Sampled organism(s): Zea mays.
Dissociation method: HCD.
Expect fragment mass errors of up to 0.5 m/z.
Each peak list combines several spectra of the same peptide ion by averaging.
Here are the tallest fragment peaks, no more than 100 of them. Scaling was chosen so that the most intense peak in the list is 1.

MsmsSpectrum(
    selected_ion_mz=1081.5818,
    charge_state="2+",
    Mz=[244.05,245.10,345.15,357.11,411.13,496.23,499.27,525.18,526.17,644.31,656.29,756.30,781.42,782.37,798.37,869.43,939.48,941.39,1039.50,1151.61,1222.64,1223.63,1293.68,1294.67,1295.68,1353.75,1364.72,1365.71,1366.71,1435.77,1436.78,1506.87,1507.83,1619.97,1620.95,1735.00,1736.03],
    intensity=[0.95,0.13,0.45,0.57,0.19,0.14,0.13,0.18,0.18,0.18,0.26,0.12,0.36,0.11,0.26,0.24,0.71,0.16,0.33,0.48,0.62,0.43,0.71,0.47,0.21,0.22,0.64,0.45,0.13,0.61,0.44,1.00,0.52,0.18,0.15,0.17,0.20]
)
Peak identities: 345.15 -> y3 +AVR | 644.31 -> y6 +ALD | 781.42 -> y7 +H | 939.48 -> y9 +SA | 1151.61 -> y11 +LV | 1222.64 -> y12 +A | 1293.68 -> y13 +A | 1364.72 -> y14 +A | 1435.77 -> y15 +A | 1506.87 -> y16 +A | 1619.97 -> y17 +I | 1735.00 -> y18 +D | 244.05 -> b2 +DQ | 357.11 -> b3 +L | 656.29 -> b6 +ADI | 798.37 -> b8 +AA | 869.43 -> b9 +A | 411.13 -> b4-NH3 | 525.18 -> b5-H2O | 526.17 -> b5-NH3 | 1353.75 -> a15 | 782.37 -> y7 13C | 1294.67 -> y13 13C | 1365.71 -> y14 13C | 1436.78 -> y15 13C | 1507.83 -> y16 13C | 1620.95 -> y17 13C | 1736.03 -> y18 13C
Ranked matches:
#1 DQLADIAAAAALVSAHALDAVR (confidence 0.99)
Formula: C93H156N28O31
Calculated mass: 2161.1491 Da
Residues the ladder does not order: D1-Q2, L12-V13, S14-A15, A17-D19, A20-R22